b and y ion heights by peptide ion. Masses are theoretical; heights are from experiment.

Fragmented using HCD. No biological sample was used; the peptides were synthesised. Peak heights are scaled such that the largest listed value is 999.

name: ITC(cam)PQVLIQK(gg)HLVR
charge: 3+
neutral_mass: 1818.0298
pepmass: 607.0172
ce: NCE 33
moz: [175.119, 215.139, 262.669, 274.187, 387.271, 504.309, 524.330, 560.851, 610.385, 674.415, 722.941, 766.468, 802.956, 853.480, 894.527, 1007.611, 1120.695, 1219.763, 1347.822, 1444.875]
i: [290, 230, 30, 130, 150, 110, 250, 110, 190, 130, 999, 260, 180, 70, 420, 410, 509, 290, 60, 70]
label: ["y1", "b2", "y4^2", "y2", "y3", "y7^2", "y4", "y8^2", "y9^2", "y10^2", "y11^2", "y5", "y12^2", "y13^2", "y6", "y7", "y8", "y9", "y10", "y11"]

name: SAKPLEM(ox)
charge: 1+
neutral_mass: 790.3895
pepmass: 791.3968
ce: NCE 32
moz: [166.053, 295.096, 384.224, 408.180, 497.308, 505.233, 626.351, 633.328]
i: [160, 190, 70, 80, 110, 999, 180, 110]
label: ["y1", "y2", "b4", "y3", "b5", "y4", "b6", "y5"]

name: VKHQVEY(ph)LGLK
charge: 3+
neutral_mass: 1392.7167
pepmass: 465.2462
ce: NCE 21
moz: [147.113, 228.171, 247.148, 260.197, 296.682, 317.218, 361.203, 365.230, 401.691, 430.302, 451.225, 482.718, 493.288, 515.254, 539.260, 567.771, 583.784, 592.357, 624.313, 647.831, 673.332, 802.375, 901.443, 1134.534]
i: [390, 80, 60, 60, 370, 100, 250, 40, 130, 60, 160, 280, 60, 50, 130, 579, 749, 40, 320, 999, 360, 400, 50, 60]
label: ["y1", "b2", "b4^2", "y2", "b5^2", "y3", "b6^2", "b3", "y6^2", "y4", "y7^2", "b7^2", "b4", "y8^2", "b8^2", "b9^2", "y9^2", "b5", "b10^2", "y10^2", "y5", "y6", "y7", "b9"]

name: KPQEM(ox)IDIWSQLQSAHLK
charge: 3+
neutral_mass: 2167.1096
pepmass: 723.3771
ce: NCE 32
moz: [147.113, 226.155, 260.197, 315.649, 354.214, 397.256, 429.705, 468.293, 483.256, 506.283, 555.325, 579.287, 599.322, 622.803, 630.292, 683.383, 686.832, 743.376, 796.468, 858.403, 924.526, 971.487, 1011.558, 1157.566, 1197.637, 1244.598, 1310.722, 1372.657]
i: [220, 70, 170, 40, 50, 210, 270, 100, 50, 70, 380, 190, 100, 100, 160, 609, 50, 120, 569, 639, 300, 999, 819, 150, 180, 40, 40, 50]
label: ["y1", "b2", "y2", "b5^2", "b3", "y3", "b7^2", "y4", "b4", "y9^2", "y5", "b9^2", "y10^2", "b10^2", "b5", "y6", "b11^2", "b6", "y7", "b7", "y8", "b8", "y9", "b9", "y10", "b10", "y11", "b11"]

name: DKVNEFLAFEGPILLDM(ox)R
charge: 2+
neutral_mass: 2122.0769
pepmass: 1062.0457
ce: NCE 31
moz: [175.119, 244.129, 322.154, 343.198, 437.181, 457.241, 550.265, 586.283, 663.349, 733.352, 846.436, 873.486, 917.473, 930.508, 1059.550, 1064.541, 1193.584, 1206.619, 1277.656, 1390.740, 1460.742, 1537.808]
i: [200, 410, 999, 519, 280, 240, 260, 390, 250, 380, 470, 210, 420, 969, 509, 230, 220, 669, 699, 300, 40, 190]
label: ["y1", "b2", "y2", "b3", "y3", "b4", "y4", "b5", "y5", "b6", "b7", "y7", "b8", "y8", "y9", "b9", "b10", "y10", "y11", "y12", "b13", "y13"]

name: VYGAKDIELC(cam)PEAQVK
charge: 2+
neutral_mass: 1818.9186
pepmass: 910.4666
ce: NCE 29
moz: [147.113, 246.181, 263.139, 320.160, 374.240, 391.198, 445.277, 495.269, 519.293, 574.320, 575.284, 634.320, 671.372, 688.332, 715.371, 723.850, 747.404, 750.890, 779.401, 831.403, 837.414, 860.932, 876.446, 944.487, 989.530, 1073.530, 1149.561, 1186.614, 1301.641, 1375.656, 1429.736, 1446.693, 1500.773, 1557.794, 1574.752, 1673.820]
i: [230, 270, 220, 639, 170, 210, 420, 30, 100, 40, 40, 440, 999, 60, 340, 50, 370, 130, 509, 609, 30, 350, 270, 539, 330, 719, 470, 430, 779, 100, 230, 100, 30, 190, 70, 60]
label: ["y1", "y2", "b2", "b3", "y3", "b4", "y4", "b9^2", "b5", "y5", "b10^2", "b6", "y6", "b12^2", "y12^2", "b13^2", "b7", "y13^2", "y14^2", "y7", "b15^2", "y15^2", "b8", "y8", "b9", "y9", "b10", "y10", "y11", "b12", "y12", "b13", "y13", "y14", "b14", "b15"]

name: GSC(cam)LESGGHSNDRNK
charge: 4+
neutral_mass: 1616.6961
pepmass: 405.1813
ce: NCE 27
moz: [131.081, 145.061, 147.113, 209.132, 290.811, 305.091, 309.818, 328.825, 357.836, 367.183, 400.850, 417.257, 435.712, 438.545, 443.180, 464.223, 491.888, 492.734, 536.250, 600.771, 646.327, 657.313, 733.359]
i: [10, 160, 150, 10, 30, 60, 10, 30, 150, 80, 20, 50, 100, 70, 60, 70, 80, 240, 999, 689, 20, 130, 120]
label: ["y2^2", "b2", "y1", "y3^2", "y7^3", "b3", "y8^3", "y9^3", "y10^3", "y6^2", "y11^3", "y3", "y7^2", "y12^3", "b9^2", "y8^2", "y13^3", "y9^2", "y10^2", "y11^2", "y5", "y12^2", "y6"]

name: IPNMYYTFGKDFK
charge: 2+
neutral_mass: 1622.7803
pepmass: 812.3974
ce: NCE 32
moz: [147.113, 211.144, 294.181, 325.187, 409.208, 456.228, 537.303, 594.325, 619.291, 707.329, 741.393, 755.855, 782.354, 842.441, 1005.504, 1168.567, 1299.608, 1330.614, 1413.651, 1510.703]
i: [350, 298, 973, 376, 272, 221, 130, 415, 78, 195, 324, 999, 52, 623, 726, 726, 402, 65, 389, 78]
label: ["y1", "b2", "y2", "b3", "y3", "b4", "y4", "y5", "b5", "y11^2", "y6", "y12^2", "b6", "y7", "y8", "y9", "y10", "b11", "y11", "y12"]

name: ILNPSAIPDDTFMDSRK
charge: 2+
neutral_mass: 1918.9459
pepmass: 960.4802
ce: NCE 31
moz: [227.175, 341.218, 390.246, 596.340, 606.272, 709.424, 783.382, 790.375, 847.396, 884.429, 999.456, 1211.536, 1324.620, 1395.657, 1482.689, 1579.742]
i: [160, 260, 160, 150, 30, 80, 20, 190, 70, 110, 90, 999, 120, 30, 20, 100]
label: ["b2", "b3", "y3", "b6", "y10^2", "b7", "y6", "y14^2", "y15^2", "y7", "y8", "y10", "y11", "y12", "y13", "y14"]

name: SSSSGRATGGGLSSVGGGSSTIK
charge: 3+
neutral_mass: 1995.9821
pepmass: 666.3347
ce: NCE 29
moz: [147.113, 175.071, 260.197, 361.245, 403.224, 448.277, 453.207, 509.749, 553.265, 562.258, 592.330, 596.781, 633.295, 649.352, 703.337, 706.373, 734.343, 791.364, 805.441, 824.934, 848.386, 868.450, 892.473, 905.407, 911.966, 979.505, 1018.491, 1105.523, 1192.555]
i: [50, 60, 30, 10, 40, 20, 40, 130, 80, 10, 50, 30, 70, 210, 20, 999, 20, 20, 160, 20, 30, 50, 150, 220, 70, 160, 140, 40, 50]
label: ["y1", "b2", "y2", "y3", "y9^2", "y4", "b11^2", "b12^2", "b13^2", "b6", "y6", "b14^2", "b7", "y7", "b17^2", "y8", "b8", "b9", "y9", "y19^2", "b10", "y20^2", "y10", "b11", "y21^2", "y11", "b12", "b13", "b14"]

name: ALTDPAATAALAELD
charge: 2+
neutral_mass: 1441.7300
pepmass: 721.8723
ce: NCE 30
moz: [134.045, 185.128, 247.129, 376.171, 447.209, 569.293, 640.330, 741.378, 812.415, 883.452, 996.536, 1067.573, 1196.616]
i: [380, 480, 999, 120, 130, 130, 150, 200, 250, 569, 300, 220, 190]
label: ["y1", "b2", "y2", "y3", "y4", "b6", "b7", "b8", "b9", "b10", "b11", "b12", "b13"]

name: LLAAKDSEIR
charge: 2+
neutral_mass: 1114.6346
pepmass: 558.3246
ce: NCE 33
moz: [175.119, 227.175, 288.203, 298.213, 369.250, 374.203, 409.722, 417.246, 445.241, 497.345, 501.783, 504.278, 612.372, 619.305, 747.400, 818.437, 828.446, 889.474, 1002.558]
i: [160, 799, 500, 410, 60, 260, 300, 20, 999, 10, 629, 350, 30, 529, 370, 420, 40, 869, 60]
label: ["y1", "b2", "y2", "b3", "b4", "y6^2", "y7^2", "y3", "y8^2", "b5", "y9^2", "y4", "b6", "y5", "y6", "y7", "b8", "y8", "y9"]

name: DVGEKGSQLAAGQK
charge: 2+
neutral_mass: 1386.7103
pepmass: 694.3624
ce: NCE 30
moz: [147.113, 215.103, 272.124, 332.193, 401.167, 403.230, 457.733, 474.267, 494.283, 558.804, 587.315, 636.849, 802.442, 859.463, 914.458, 985.495, 987.558, 1173.622]
i: [155, 311, 266, 311, 200, 311, 89, 244, 444, 111, 999, 755, 111, 955, 111, 133, 355, 222]
label: ["y1", "b2", "b3", "y3", "b4", "y4", "b9^2", "y5", "y10^2", "y11^2", "y12^2", "y13^2", "y8", "y9", "b9", "b10", "y10", "y12"]